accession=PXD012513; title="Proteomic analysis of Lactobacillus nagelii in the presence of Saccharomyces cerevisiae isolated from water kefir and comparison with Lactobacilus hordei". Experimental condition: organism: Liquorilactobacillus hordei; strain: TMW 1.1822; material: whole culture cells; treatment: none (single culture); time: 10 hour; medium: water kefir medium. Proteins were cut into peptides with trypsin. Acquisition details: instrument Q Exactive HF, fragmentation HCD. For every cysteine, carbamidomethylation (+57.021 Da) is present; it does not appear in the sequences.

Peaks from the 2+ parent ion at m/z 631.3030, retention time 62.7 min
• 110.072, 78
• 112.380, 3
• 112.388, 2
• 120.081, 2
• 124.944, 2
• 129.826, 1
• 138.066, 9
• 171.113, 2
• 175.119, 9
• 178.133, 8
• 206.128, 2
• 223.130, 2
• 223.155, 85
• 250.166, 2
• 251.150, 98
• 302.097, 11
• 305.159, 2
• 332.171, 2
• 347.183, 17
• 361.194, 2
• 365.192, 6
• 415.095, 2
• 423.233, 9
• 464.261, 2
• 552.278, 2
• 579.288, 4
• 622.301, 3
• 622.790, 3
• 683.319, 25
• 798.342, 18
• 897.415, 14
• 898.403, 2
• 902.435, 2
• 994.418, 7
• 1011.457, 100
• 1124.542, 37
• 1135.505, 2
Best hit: HLNVDMETFR
P(correct): 0.99
PTMs: none; Formula: C54H84N16O17S; Calculated mass: 1260.5921 Da; Error: -0.5 ppm; Matched intensity: 90%; Bonds covered: 8 of 9; Taxon: Liquorilactobacillus hordei; Residues the ladder does not order: T8-F9
Annotation: 110.072 = imm H, 120.081 = imm F, 175.119 = y1, 223.155 = a2, 251.150 = b2, 305.159 = y2-17, 347.183 = b3-18, 365.192 = b3, 423.233 = y3, 464.261 = b4, 552.278 = y4, 579.288 = b5, 622.301 = prec-18^2, 622.790 = prec-17^2, 683.319 = y5, 798.342 = y6, 897.415 = y7, 994.418 = y8-17, 1011.457 = y8, 1124.542 = y9